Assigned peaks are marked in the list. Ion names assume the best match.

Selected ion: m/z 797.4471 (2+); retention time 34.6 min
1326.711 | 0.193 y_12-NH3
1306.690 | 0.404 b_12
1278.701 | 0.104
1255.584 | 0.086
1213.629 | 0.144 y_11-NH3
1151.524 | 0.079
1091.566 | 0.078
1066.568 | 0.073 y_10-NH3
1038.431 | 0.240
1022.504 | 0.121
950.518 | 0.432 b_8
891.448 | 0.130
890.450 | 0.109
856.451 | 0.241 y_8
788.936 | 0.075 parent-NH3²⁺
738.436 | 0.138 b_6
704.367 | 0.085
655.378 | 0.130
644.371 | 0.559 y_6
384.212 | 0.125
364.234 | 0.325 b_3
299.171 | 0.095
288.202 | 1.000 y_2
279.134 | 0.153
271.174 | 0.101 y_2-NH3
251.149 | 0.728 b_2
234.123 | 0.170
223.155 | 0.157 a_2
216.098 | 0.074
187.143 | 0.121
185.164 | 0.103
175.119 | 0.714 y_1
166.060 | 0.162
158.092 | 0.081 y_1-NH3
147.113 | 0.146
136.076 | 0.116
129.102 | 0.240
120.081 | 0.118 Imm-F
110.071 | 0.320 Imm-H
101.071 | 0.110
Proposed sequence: LHLFARPDVAGELR [90%]
Elemental formula: C72H116N22O19 | Calculated mass: 1592.8787 Da | Precursor mass error: +0.6 ppm | Share of listed intensity explained: 68% | Bonds covered: 6 of 13 | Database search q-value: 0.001 | Protein: Uncharacterized protein (PCOR1329_LOCUS29325, A0ABN9SH83) | Location: 59-72

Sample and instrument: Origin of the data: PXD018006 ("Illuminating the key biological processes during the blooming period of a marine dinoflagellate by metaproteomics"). Taxonomy: Prorocentrum donghaiense. Sample details: material: cells (field phytoplankton); setting: coastal sea, dinoflagellate bloom area; extract: tryptic peptides, high-pH reversed-phase fraction. Digestion: trypsin. Spectra from Q Exactive HF, fragmentation method HCD.